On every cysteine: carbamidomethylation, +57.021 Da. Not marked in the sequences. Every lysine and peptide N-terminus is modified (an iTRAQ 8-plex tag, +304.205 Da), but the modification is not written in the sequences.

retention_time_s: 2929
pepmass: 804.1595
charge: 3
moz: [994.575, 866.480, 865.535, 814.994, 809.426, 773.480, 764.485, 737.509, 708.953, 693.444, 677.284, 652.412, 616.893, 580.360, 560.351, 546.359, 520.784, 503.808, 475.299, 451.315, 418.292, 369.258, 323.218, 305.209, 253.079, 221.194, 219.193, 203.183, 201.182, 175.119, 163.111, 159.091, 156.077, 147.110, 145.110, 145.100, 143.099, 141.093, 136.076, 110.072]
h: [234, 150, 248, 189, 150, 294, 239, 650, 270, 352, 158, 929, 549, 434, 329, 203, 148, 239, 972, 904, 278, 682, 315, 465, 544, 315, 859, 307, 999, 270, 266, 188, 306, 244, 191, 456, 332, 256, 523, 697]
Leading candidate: KPN[Deamidated]GILAIETAIEK
Posterior probability: 0.98
PTMs: deamidation on N3; Formula: C88[13C]21H188N25[15N]3O31; Explained intensity: 47%; Bonds covered: 12 of 13
Peak labels:
* 369.258 = b1++
* 451.315 = y1
* 475.299 = b3++
* 503.808 = b4++
* 560.351 = b5++
* 580.360 = y2
* 616.893 = b6++
* 652.412 = b7++
* 693.444 = y3
* 708.953 = b8++
* 737.509 = b1
* 764.485 = y4
* 773.480 = b9++
* 814.994 = b10-H2O++
* 865.535 = y5
* 994.575 = y6

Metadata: Species: Penaeus vannamei. Experimental condition: material: hepatopancreas; treatment: white spot syndrome virus infection; time: 12 h post infection. Protein digestion was performed with trypsin. MS used: Q Exactive HF.